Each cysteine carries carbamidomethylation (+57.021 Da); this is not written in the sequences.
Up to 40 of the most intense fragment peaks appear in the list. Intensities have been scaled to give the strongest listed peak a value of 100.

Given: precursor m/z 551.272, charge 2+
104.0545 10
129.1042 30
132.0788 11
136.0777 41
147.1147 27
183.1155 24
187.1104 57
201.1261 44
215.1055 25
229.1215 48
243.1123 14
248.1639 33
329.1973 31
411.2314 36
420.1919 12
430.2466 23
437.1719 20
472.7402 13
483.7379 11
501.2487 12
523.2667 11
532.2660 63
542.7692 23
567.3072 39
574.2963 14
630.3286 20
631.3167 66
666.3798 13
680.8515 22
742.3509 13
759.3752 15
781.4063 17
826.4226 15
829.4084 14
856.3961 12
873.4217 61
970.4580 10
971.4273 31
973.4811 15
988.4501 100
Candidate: IDNQGYYTK [high]
Backbone bonds with an ion: 8 of 8; Order not shown by the fragments: none
Peak labels:
y1-H2O+: 129.1042
Y immonium: 136.0777
y1+: 147.1147
a2+: 201.1261
b2+: 229.1215
int(NQ): 243.1123
y2+: 248.1639
y3+: 411.2314
y4+: 574.2963
y5+: 631.3167
y6-NH3+: 742.3509
y6+: 759.3752
y7-NH3+: 856.3961
y7+: 873.4217
y8-NH3+: 971.4273
y8+: 988.4501
Probably co-isolated: TGYDVHTPGR/2 at m/z 551.78, with y3+ 329.1973, y4+ 430.2466, b4+ 437.1719, y5+ 567.3072, y6+ 666.3798, y7+ 781.4063

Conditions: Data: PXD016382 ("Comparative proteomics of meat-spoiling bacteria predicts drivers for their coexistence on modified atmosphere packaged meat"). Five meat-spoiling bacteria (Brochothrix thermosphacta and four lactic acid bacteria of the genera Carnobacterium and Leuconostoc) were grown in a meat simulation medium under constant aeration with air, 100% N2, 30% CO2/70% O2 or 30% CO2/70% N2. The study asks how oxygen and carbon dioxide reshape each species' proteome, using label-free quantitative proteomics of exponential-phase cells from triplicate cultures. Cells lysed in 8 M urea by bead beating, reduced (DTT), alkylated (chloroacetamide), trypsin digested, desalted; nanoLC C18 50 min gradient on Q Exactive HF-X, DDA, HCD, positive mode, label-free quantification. Experimental condition: material: bacterial cells; medium: meat simulation medium; time: exponential growth phase. Digestion of the proteins employed trypsin. Acquisition: HCD on Q Exactive HF-X.